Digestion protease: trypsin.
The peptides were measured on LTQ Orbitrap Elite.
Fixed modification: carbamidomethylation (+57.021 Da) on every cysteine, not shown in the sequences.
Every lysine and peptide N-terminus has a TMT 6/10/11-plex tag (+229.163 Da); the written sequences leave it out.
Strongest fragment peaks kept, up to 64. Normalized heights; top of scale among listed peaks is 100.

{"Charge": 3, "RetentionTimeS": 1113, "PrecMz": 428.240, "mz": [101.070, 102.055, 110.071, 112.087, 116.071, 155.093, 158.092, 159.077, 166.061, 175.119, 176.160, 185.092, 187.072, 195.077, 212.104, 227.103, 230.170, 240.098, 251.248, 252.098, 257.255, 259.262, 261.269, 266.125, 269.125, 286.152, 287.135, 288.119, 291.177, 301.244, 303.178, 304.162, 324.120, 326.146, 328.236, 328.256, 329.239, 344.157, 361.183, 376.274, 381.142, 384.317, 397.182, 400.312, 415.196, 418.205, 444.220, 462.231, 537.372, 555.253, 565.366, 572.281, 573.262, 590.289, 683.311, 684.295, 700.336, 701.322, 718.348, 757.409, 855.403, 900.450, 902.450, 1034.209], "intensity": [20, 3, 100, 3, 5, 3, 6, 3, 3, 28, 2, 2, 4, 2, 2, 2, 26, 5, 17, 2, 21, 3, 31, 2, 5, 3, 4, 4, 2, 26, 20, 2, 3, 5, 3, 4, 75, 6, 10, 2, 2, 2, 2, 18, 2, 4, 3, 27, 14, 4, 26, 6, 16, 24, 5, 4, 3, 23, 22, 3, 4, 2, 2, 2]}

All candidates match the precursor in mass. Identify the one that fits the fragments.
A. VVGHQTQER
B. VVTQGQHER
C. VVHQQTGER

Result: C, VVHQQTGER.

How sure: 99%
Annotation:
101.070 → immonium Q
102.055 → immonium E
110.071 → immonium H
112.087 → immonium R-NH3
158.092 → y1-NH3
159.077 → int. TG
175.119 → y1
187.072 → int. GE
230.170 → intact tag
266.125 → int. HQ
286.152 → y2-H2O
287.135 → y2-NH3
288.119 → int. TGE
301.244 → a1
304.162 → y2
329.239 → b1
344.157 → y3-NH3
361.183 → y3
400.312 → a2
415.196 → int. QQTG
444.220 → y4-H2O
462.231 → y4
537.372 → a3
565.366 → b3
572.281 → y5-H2O
573.262 → y5-NH3
590.289 → y5
700.336 → y6-H2O
701.322 → y6-NH3
718.348 → y6
855.403 → y7